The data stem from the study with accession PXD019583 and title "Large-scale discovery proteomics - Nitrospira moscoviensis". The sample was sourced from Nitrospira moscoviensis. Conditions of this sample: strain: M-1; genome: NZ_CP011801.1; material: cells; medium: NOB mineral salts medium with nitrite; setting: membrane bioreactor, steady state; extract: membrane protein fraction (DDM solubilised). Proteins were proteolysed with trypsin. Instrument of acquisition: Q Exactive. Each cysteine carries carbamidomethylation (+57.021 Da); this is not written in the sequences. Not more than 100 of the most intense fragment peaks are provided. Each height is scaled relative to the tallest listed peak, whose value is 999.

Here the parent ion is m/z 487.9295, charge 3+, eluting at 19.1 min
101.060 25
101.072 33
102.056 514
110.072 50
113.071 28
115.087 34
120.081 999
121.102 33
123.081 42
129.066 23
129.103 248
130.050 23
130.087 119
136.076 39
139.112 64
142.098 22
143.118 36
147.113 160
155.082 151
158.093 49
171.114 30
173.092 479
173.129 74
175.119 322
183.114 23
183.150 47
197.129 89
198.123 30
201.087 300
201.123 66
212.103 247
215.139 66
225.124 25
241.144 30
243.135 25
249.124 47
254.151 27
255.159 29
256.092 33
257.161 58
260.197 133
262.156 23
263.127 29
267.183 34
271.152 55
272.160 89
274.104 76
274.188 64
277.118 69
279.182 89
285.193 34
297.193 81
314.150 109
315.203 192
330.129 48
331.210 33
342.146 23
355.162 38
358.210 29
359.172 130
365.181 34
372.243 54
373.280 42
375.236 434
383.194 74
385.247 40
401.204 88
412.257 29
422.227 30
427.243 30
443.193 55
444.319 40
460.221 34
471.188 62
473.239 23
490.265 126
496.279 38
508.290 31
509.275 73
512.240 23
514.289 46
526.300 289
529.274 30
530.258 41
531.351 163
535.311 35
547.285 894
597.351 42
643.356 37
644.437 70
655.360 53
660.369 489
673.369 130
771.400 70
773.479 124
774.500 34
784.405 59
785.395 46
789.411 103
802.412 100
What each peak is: 175.12 y1 +R; 274.19 y2 +V; 375.24 y3 +T; 490.27 y4 +D; 547.29 y5 +G; 660.37 y6 +I; 789.41 y7 +E; 315.20 b3 +KSV; 412.26 b4 +P; 526.30 b5 +N; 673.37 b6 +F; 802.41 b7 +E; 158.09 y1-NH3; 257.16 y2-NH3; 358.21 y3-NH3; 473.24 y4-NH3; 529.27 y5-H2O; 530.26 y5-NH3; 771.40 y7-H2O; 198.12 b2-H2O; 297.19 b3-H2O; 508.29 b5-H2O; 509.28 b5-NH3; 655.36 b6-H2O; 784.41 b7-H2O; 143.12 internal IG-CO; 171.11 internal IG; 173.13 internal TV-CO; 183.11 internal TV-H2O; 197.13 internal VP; 201.12 internal TV; 212.10 internal PN; 215.14 internal EI-CO; 225.12 internal EI-H2O; 243.14 internal EI; 249.12 internal FE-CO; 256.09 internal GDT-H2O; 274.10 internal GDT; 277.12 internal FE; 359.17 internal PNF; 102.06 E immonium; 120.08 F immonium
Interpretation: KSVPNFEIGDTVR
Est. probability: 99%
Molecular formula: C64H104N18O21
Precursor mass error: +3.0 ppm
Share of listed intensity explained: 61%
From protein: Large ribosomal subunit protein bL19 (rplS, A0A0K2GG95)
Residues: 14-26
Species: Nitrospira moscoviensis
Stretches of unproven order: K1-V3